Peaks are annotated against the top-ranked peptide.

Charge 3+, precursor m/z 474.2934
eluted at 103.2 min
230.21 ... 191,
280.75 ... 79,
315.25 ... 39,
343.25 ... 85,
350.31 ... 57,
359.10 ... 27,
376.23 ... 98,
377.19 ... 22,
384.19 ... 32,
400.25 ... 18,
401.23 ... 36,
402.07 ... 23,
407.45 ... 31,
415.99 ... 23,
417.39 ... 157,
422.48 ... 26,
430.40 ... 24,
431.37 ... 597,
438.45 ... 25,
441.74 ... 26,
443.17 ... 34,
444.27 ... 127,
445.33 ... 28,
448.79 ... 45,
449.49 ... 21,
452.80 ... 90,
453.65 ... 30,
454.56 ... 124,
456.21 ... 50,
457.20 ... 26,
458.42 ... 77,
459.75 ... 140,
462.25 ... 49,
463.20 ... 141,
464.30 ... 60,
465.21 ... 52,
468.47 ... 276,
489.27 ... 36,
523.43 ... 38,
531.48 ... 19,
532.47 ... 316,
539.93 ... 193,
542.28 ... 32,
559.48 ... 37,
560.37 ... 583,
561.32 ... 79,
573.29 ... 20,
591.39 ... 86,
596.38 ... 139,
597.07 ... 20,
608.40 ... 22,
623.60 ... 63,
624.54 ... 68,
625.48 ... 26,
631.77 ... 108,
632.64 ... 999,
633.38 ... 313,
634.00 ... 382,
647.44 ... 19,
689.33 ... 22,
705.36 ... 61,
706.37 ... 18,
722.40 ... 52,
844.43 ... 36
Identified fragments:
315.25,a1
343.25,b1
376.23,y1
377.19,y1 iso1
431.37,b5 2+
444.27,b2
463.20,y2
464.30,y2 iso1
468.47,precursor-H2O 3+
489.27,y6 2+
523.43,b7 2+
539.93,y7 2+
560.37,y3
561.32,y3 iso1
591.39,b3
705.36,b4
706.37,b4 iso1
Putative IDs:
1. [TMT6plex]-ITFNRPSK[TMT6plex]	99%
Molecular formula: C59[13C]8H111N15[15N]2O16
Precursor neutral mass: 1419.858 Da
Order taken from the database: none

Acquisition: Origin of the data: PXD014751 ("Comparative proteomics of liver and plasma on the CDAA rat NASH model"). The sample was taken from Rattus norvegicus. Sample details: strain: Han Wistar (RjHan:WI); time: 12 weeks on diet; diet: CDAA and CSAA animals mixed in one TMT plex. Protease used: trypsin. Instrument: Orbitrap Fusion Lumos; fragmentation: CID. Fragment tolerance: 0.5 m/z.